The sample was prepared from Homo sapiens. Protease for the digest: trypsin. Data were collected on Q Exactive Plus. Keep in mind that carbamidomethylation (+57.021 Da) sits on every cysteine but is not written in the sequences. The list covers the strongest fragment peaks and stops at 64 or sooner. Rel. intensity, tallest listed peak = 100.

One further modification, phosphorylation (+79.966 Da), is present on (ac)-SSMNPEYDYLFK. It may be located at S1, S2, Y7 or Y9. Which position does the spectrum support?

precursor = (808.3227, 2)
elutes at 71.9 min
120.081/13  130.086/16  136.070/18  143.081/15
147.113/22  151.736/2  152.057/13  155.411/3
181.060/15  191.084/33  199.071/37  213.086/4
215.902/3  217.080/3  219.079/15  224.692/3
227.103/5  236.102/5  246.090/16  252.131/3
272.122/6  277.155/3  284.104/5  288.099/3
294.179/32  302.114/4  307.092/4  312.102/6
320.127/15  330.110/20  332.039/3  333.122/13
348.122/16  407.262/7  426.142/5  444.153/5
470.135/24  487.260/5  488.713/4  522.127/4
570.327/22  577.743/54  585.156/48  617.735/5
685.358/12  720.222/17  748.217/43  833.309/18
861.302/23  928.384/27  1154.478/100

The site is Y7, and the peptide is written (ac)-SSMNPEY(ph)DYLFK. The ion evidence from y4 at 570.327 and y5 at 685.358 matches a modified Y7 and not a modification on Y9. Placement on Y7 fits y8²⁺ at 577.743, y6 at 928.384 and y8 at 1154.478; placement on S2 does not. ion(s): y8²⁺ at 577.743, y6 at 928.384 and y8 at 1154.478 | fits: Y7 | does not fit: S1.

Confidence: confident, 99%
Fragment matches: imm F at 120.081 | y1-NH3 at 130.086 | y1 at 147.113 | int(SM-CO) at 191.084 | b2-H2O at 199.071 | b2 at 217.080 | int(SM) at 219.079 | int(PE) at 227.103 | int(MN) at 246.090 | y2-NH3 at 277.155 | y2 at 294.179 | a3 at 320.127 | b3-H2O at 330.110 | int(SMN) at 333.122 | b3 at 348.122 | y3 at 407.262 | b4-H2O at 444.153 | int(Y(ph)DY) at 522.127 | y4 at 570.327 | y8²⁺ at 577.743 | int(PEY(ph)D) at 585.156 | y5 at 685.358 | int(PEY(ph)DY) at 748.217 | int(PEY(ph)DYL) at 861.302 | y6 at 928.384 | y8 at 1154.478